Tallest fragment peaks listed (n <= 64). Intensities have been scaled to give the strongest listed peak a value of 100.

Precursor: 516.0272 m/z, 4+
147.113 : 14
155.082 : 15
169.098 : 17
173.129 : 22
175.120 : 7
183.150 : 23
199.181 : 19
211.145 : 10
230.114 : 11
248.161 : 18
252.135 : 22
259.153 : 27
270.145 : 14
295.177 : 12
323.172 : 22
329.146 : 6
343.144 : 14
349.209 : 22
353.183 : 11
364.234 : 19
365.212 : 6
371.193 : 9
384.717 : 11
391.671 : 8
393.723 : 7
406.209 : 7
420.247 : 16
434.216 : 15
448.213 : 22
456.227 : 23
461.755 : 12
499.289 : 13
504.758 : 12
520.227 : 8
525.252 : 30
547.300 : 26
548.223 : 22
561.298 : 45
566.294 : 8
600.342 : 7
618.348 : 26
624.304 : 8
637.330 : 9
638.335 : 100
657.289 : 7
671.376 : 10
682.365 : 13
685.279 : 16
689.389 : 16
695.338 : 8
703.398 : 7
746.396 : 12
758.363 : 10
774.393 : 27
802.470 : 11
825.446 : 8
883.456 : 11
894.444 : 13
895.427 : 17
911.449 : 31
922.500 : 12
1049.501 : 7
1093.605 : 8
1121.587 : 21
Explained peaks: 147.113 y1 | 155.082 internal-PG | 169.098 internal-PA | 183.150 internal-PI-CO | 199.181 a2 | 211.145 internal-PI | 248.161 y2 | 252.135 internal-PGP | 259.153 y5++ | 270.145 internal-PAT | 323.172 internal-PGPA | 349.209 y3 | 364.234 b3 | 371.193 internal-TPAT | 384.717 y8-H2O++ | 393.723 y8++ | 420.247 y4 | 456.227 b8++ | 461.755 y10-H2O++ | 499.289 y5-H2O | 504.758 b9++ | 561.298 b10++ | 566.294 b5 | 600.342 y6-H2O | 618.348 y6 | 637.330 b6 | 638.335 b12++ | 671.376 y7-H2O | 689.389 y7 | 746.396 a7 | 774.393 b7 | 825.446 y9-H2O | 883.456 a8 | 911.449 b8 | 922.500 y10-H2O | 1121.587 b10
Top candidate: LIHSDAHHPIPGPATPATTK [very strong]
Protein match: Methyltransferase OMS1 (FUG_LOCUS669, A0A2H3G8S4); Location: 265-284; Taxon: Gibberella zeae

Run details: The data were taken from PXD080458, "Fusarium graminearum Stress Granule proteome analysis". Sample: Fusarium graminearum. Recorded for this sample: extract: stress granule-enriched fraction. Proteolytic enzyme: trypsin. The data come from Q Exactive.